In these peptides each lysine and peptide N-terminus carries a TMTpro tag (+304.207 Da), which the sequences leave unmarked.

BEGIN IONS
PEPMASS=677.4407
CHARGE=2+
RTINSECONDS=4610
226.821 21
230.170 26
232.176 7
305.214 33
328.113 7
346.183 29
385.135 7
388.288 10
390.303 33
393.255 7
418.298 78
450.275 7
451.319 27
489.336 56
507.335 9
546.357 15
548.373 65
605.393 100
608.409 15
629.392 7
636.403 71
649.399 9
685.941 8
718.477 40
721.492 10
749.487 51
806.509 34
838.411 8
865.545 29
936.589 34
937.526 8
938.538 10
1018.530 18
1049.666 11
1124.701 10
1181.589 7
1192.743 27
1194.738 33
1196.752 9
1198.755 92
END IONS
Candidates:
* IAFLGPK [99%]
PTMs: only the fixed ones
Calculated mass: 1352.8677 Da
Precursor mass error: -0.6 ppm
Share of listed intensity explained: 63%
Neutral mass: 1352.867 Da
Order not fixed by the main ion series: none
Peak assignments: 305.21 -> whole tag; 390.30 -> a1; 418.30 -> b1; 451.32 -> y1; 489.34 -> b2; 548.37 -> y2; 605.39 -> y3; 608.41 -> a3; 636.40 -> b3; 718.48 -> y4; 721.49 -> a4; 749.49 -> b4; 806.51 -> b5; 865.55 -> y5; 936.59 -> y6

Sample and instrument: The digest was prepared with trypsin. Acquired on Orbitrap Fusion Lumos.